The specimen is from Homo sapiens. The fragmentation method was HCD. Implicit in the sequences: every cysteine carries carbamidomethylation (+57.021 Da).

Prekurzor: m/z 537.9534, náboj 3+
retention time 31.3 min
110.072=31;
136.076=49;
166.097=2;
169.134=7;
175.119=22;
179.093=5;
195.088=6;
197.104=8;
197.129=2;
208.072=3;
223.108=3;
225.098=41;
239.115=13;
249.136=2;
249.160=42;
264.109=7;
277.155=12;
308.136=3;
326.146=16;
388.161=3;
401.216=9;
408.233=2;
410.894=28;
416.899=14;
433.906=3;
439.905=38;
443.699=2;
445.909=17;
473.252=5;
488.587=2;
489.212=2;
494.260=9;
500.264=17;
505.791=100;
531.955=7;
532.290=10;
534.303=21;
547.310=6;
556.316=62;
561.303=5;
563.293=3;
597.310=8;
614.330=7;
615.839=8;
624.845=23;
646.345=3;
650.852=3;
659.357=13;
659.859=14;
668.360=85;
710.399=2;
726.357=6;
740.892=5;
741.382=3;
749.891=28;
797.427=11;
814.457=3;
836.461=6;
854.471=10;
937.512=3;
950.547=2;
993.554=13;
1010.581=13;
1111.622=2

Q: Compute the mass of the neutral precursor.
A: 1610.838 Da [(m/z − 1.00728) × 3].

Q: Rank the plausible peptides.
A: IYSHTPVSLGRPER - fairly confident

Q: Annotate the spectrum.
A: 110.072 imm(H) | 136.076 imm(Y) | 169.134 internal-PV-CO | 175.119 y1 | 197.104 internal-SH-CO | 197.129 internal-PV | 225.098 internal-SH | 239.115 internal-HT | 249.160 a2 | 277.155 b2 | 308.136 internal-SHT-H2O | 326.146 internal-SHT | 388.161 internal-YSH | 401.216 y3 | 416.899 y11+++ | 445.909 y12+++ | 489.212 internal-YSHT | 500.264 y13+++ | 505.791 y9++ | 531.955 prec-H2O+++ | 532.290 prec-NH3+++ | 547.310 y10-H2O++ | 556.316 y10++ | 597.310 y5-NH3 | 615.839 y11-H2O++ | 624.845 y11++ | 646.345 b12-NH3++ | 659.357 y12-H2O++ | 659.859 y12-H2O++ isotope | 668.360 y12++ | 710.399 y6-NH3 | 740.892 y13-H2O++ | 741.382 y13-NH3++ | 749.891 y13++ | 797.427 y7-NH3 | 814.457 y7 | 993.554 y9-NH3 | 1010.581 y9 | 1111.622 y10